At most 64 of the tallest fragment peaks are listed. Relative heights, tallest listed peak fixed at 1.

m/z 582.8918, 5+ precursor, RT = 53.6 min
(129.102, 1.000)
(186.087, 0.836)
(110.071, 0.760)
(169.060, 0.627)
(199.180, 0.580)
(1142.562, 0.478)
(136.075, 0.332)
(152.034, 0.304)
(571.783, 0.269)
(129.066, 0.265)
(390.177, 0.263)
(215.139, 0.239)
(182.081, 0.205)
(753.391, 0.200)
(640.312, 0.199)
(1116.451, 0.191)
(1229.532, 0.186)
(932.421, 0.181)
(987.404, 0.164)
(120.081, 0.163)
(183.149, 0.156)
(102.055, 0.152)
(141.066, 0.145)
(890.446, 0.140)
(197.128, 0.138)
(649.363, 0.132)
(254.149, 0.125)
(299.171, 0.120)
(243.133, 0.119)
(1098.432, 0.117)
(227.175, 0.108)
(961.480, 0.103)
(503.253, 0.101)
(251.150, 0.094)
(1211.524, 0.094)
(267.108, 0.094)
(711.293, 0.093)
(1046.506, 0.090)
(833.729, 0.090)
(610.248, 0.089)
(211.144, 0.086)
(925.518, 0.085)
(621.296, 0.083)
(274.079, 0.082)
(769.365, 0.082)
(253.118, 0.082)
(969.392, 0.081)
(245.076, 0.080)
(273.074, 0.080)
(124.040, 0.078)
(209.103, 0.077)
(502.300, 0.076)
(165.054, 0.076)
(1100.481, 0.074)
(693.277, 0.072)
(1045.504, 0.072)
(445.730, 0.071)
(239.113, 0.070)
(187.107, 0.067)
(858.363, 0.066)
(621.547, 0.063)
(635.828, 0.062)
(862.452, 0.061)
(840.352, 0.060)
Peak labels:
182.08 y1 +Y
253.12 y2 +A
390.18 y3 +H
503.25 y4 +L
640.31 y5 +H
769.37 y6 +E
932.42 y7 +Y
1045.50 y8 +L
1142.56 y9 +P
571.78 y9++
635.83 y10++ +K
833.73 y20+++
186.09 b2 +GQ
299.17 b3 +L
169.06 b2-NH3
183.15 internal PL-CO
199.18 internal LI-CO
209.10 internal HA
211.14 internal PL
215.14 internal IE-CO
227.18 internal LI
239.11 internal HT
243.13 internal IE
245.08 internal ED
251.15 internal HL
267.11 internal EH
502.30 internal KPLY
753.39 internal PLYEHL
102.06 immonium E
110.07 immonium H
120.08 immonium F
136.08 immonium Y
1046.51 y8 isotope
Peptide call: GQLIEDVEHTFEEIKPLYEHLHAY - 0.99
Modified residues: none
Calculated mass: 2909.4236 Da
Matched intensity: 62%
Bonds covered: 13 of 23
From protein: Angiotensin-converting enzyme 2 (ACE2, Q9BYF1)
Taxon: Homo sapiens
Observed mass: 2909.423 Da
Termini: one end was not made by the enzyme

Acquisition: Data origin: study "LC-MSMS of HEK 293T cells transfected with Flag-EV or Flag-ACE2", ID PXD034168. Material from Homo sapiens was analysed. The sample: strain: HEK293T; material: cell lysate; genotype: Flag-ACE2 overexpression; treatment: bait: Flag-ACE2; extract: anti-FLAG M2 immunoprecipitation, whole gel lane. The digestion used trypsin. The measurements used Q Exactive HF as the mass spectrometer and HCD for fragmentation.